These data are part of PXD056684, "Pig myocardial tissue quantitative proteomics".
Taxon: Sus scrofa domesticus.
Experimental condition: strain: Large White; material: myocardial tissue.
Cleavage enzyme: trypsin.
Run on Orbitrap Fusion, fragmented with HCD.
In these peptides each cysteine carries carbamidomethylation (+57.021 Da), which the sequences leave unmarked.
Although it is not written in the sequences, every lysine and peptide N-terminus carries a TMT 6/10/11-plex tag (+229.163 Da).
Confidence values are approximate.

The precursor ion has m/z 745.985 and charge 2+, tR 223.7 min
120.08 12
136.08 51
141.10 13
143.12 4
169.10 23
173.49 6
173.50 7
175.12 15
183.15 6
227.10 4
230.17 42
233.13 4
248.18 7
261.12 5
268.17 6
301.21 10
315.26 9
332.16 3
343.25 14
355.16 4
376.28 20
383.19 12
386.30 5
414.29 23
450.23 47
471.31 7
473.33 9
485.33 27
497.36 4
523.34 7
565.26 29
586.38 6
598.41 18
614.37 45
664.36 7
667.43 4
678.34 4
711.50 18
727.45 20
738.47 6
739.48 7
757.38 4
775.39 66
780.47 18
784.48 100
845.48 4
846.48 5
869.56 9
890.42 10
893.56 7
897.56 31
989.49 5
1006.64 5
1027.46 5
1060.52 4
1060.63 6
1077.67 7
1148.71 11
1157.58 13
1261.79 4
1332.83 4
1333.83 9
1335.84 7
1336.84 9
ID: LAALLPLGPGALR, firm
Modifications: only the fixed ones
Elemental formula: C67[13C]4H124N17[15N]O16
Calculated mass: 1489.9547 Da
Matched intensity: 24%
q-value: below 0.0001
Neutral mass: 1489.955 Da
Assigned peaks:
  175.12 y_1
  230.17 whole tag
  315.26 a_1
  343.25 b_1
  386.30 a_2
  414.29 b_2
  485.33 b_3
  598.41 b_4
  711.50 b_5
  780.47 y_8
  893.56 y_9
  1006.64 y_10
  1077.67 y_11
  1148.71 y_12